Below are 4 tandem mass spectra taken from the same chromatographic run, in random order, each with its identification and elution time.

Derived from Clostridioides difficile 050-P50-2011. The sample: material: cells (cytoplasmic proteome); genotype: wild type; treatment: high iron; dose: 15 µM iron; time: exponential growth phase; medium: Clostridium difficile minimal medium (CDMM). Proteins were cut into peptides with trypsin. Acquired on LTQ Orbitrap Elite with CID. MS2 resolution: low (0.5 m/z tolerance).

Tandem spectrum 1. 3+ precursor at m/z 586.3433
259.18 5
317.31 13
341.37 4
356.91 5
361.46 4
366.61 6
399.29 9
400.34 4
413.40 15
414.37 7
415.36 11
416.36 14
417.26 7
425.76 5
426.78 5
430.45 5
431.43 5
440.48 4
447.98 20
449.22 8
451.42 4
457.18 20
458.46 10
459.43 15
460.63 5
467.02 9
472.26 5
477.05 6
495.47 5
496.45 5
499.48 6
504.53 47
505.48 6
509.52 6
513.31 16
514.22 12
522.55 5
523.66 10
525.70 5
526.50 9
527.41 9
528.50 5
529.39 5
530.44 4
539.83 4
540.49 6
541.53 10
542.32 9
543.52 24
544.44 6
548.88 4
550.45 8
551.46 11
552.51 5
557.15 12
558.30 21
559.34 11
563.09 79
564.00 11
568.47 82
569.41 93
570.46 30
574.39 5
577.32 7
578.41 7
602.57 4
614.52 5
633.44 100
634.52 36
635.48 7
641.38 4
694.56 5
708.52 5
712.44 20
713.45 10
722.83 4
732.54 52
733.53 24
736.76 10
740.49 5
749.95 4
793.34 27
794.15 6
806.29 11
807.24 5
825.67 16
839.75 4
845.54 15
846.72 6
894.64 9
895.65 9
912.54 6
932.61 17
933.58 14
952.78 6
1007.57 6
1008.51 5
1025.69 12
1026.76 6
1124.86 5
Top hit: TALGAVGAAISLVPEFIK - 99%
Peak identities:
633.44 → y5
317.31 → y5^2+
732.54 → y6
845.54 → y7
932.61 → y8
467.02 → y8^2+
523.66 → y9^2+
736.76 → y15^2+
793.34 → y16^2+
641.38 → b8
712.44 → b9
825.67 → b10
413.40 → b10^2+
912.54 → b11
1025.69 → b12
1124.86 → b13
563.09 → b13^2+
806.29 → b17^2+
447.98 → b11-H2O^2+
504.53 → b12-H2O^2+
513.31 → b6 or b12^2+
634.52 → y5 13C
713.45 → b9 13C
733.53 → y6 13C
846.72 → y7 13C
1026.76 → b12 13C
Eluted at 77.3 min

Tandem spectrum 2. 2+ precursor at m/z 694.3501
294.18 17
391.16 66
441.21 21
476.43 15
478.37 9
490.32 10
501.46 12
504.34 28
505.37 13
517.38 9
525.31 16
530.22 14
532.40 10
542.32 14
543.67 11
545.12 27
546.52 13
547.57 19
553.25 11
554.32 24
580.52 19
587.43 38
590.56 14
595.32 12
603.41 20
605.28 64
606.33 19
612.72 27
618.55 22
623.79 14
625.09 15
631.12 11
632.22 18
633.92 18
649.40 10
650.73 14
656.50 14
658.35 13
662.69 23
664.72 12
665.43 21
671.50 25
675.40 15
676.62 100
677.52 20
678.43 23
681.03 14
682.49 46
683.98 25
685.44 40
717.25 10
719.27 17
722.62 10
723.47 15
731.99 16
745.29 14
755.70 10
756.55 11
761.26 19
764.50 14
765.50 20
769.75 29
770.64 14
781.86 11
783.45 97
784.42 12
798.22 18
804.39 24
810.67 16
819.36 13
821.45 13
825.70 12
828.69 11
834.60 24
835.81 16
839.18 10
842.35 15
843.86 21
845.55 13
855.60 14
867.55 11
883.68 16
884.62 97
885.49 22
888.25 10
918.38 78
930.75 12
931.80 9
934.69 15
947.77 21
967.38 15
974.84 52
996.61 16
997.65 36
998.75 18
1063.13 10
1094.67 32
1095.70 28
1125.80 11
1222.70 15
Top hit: NLYLTTQLM[Oxidation]QF - 99%
Peak identities:
294.18 → y2
441.21 → y3
554.32 → y4
682.49 → y5
783.45 → y6
884.62 → y7
997.65 → y8
391.16 → b3
504.34 → b4
605.28 → b5
834.60 → b7
1094.67 → b9
1222.70 → b10
587.43 → b5-H2O
476.43 → a4
685.44 → precursor-H2O^2+
505.37 → b4 13C
606.33 → b5 13C
784.42 → y6 13C
885.49 → y7 13C
998.75 → y8 13C
1095.70 → b9 13C
Eluted at 73.8 min

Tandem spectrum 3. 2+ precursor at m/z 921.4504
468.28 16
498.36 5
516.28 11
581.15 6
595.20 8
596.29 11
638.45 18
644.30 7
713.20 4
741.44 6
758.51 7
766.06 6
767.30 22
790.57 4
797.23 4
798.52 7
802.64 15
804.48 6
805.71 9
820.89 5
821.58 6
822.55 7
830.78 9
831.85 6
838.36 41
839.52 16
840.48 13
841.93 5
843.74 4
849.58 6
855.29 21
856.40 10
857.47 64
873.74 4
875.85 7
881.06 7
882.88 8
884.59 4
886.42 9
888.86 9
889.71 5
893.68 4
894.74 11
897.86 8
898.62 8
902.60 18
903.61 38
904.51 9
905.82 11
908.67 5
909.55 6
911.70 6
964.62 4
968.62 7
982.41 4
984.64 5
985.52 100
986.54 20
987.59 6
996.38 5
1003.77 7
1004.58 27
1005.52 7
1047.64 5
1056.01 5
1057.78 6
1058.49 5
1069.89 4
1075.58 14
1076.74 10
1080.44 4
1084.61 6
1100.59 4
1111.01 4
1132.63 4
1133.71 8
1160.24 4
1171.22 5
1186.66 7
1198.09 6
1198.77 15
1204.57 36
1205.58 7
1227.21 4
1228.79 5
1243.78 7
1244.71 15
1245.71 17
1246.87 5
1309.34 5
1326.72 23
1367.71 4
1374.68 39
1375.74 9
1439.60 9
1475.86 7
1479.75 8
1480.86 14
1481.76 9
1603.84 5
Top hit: DSSLIQNVFAEGITQGY - 99%
Peak identities:
468.28 → y4
638.45 → y6
767.30 → y7
838.36 → y8
985.52 → y9
1084.61 → y10
1326.72 → y12
516.28 → b5
644.30 → b6
758.51 → b7
857.47 → b8
1004.58 → b9
1075.58 → b10
1204.57 → b11
1374.68 → b13
1475.86 → b14
1603.84 → b15
498.36 → b5-H2O
741.44 → b7-NH3
1058.49 → b10-NH3
1186.66 → b11-H2O
1244.71 → b12-NH3
839.52 → y8 13C
1005.52 → b9 13C
1076.74 → b10 13C
1205.58 → b11 13C
1375.74 → b13 13C
Eluted at 76.8 min

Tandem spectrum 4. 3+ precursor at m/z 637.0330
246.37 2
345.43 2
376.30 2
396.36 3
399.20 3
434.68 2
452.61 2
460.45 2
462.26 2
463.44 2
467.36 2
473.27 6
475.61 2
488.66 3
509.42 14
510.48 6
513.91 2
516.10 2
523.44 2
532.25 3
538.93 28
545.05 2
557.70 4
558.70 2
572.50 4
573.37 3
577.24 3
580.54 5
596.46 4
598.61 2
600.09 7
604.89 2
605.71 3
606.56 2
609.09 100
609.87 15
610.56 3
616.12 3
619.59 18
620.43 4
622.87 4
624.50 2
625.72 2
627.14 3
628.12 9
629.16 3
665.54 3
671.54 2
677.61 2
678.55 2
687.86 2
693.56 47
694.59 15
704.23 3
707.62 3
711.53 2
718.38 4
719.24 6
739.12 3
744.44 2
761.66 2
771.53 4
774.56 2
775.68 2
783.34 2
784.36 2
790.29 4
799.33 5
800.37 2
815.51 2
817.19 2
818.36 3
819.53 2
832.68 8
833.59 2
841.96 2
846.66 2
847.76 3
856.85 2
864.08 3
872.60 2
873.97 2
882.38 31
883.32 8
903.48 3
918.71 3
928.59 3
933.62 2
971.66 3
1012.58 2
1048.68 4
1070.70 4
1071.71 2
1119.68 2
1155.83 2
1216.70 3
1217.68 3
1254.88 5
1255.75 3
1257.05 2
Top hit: AIKPVAIPGEDM[Oxidation]VVQVVK - 99%
Peak identities:
572.50 → y5
671.54 → y6
933.62 → y8
1119.68 → y10
1216.70 → y11
609.09 → y11^2+
509.42 → b5
580.54 → b6
693.56 → b7
847.76 → b9
619.59 → b12^2+
832.68 → b16^2+
882.38 → b17^2+
510.48 → b5 13C
694.59 → b7 13C
Eluted at 59.1 min